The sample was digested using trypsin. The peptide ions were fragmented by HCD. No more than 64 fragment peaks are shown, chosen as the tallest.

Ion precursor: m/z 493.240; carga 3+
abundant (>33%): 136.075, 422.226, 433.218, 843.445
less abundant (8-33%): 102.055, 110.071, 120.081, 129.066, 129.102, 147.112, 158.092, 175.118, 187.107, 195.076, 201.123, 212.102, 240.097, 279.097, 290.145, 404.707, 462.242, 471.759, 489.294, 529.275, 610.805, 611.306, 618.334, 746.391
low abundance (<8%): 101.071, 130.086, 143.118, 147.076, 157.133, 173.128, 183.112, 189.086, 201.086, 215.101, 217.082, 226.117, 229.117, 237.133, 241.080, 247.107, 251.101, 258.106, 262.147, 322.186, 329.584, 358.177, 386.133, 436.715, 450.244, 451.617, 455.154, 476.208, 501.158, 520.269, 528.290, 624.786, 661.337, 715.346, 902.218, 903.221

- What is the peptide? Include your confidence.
  EQYDVPQEWRK
Conf.: 0.99

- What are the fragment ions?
  147.112 (y1); 489.294 (y3); 618.334 (y4); 746.391 (y5); 843.445 (y6); 422.226 (y6(2+)); 471.759 (y7(2+)); 529.275 (y8(2+)); 610.805 (y9(2+)); 258.106 (b2); 129.102 (y1-H2O); 130.086 (y1-NH3); 520.269 (y8-H2O(2+)); 240.097 (b2-H2O); 241.080 (b2-NH3); 102.055 (a1); 187.107 (DV-CO internal); 215.101 (DV internal); 226.117 (PQ internal); 251.101 (YD-CO internal); 279.097 (YD internal); 101.071 (immonium Q); 136.075 (immonium Y); 611.306 (y9(2+) iso1)